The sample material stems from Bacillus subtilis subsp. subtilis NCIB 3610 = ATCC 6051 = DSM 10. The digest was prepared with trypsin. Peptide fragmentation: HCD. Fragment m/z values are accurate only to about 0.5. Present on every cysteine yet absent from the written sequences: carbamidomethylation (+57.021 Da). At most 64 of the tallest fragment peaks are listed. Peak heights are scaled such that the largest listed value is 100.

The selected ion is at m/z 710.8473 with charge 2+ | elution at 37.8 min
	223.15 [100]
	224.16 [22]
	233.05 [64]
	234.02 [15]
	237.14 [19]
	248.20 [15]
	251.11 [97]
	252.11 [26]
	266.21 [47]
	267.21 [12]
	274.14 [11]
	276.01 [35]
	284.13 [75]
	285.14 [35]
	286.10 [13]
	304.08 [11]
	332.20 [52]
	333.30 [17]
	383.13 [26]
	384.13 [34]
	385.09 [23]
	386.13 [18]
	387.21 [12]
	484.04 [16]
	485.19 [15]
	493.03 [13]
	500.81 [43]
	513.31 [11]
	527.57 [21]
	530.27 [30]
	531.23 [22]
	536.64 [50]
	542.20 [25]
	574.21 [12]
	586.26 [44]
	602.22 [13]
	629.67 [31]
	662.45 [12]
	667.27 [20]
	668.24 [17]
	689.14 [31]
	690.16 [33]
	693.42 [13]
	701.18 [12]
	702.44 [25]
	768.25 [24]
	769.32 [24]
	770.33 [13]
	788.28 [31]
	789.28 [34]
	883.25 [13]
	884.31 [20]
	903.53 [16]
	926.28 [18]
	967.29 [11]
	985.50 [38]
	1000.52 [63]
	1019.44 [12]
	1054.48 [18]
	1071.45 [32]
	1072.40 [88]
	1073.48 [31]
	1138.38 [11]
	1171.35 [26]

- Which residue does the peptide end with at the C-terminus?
  The residue is lysine (K).

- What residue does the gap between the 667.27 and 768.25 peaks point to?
  A difference of 100.98 is observed; it matches threonine (T), residue mass 101.05.

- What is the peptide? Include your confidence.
  YSVSTDTHFVHK (confidence 99%)

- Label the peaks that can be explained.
  284.13 -> y2, 383.13 -> y3, 530.27 -> y4, 667.27 -> y5, 768.25 -> y6, 1071.45 -> y9, 586.26 -> y10 2+, 251.11 -> b2, 266.21 -> y2-H2O, 513.31 -> y4-NH3, 1054.48 -> y9-NH3, 233.05 -> b2-H2O, 332.20 -> b3-H2O, 223.15 -> a2

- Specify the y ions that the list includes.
  y2, y3, y4, y5, y6, y9 and y10.

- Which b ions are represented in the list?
  b2.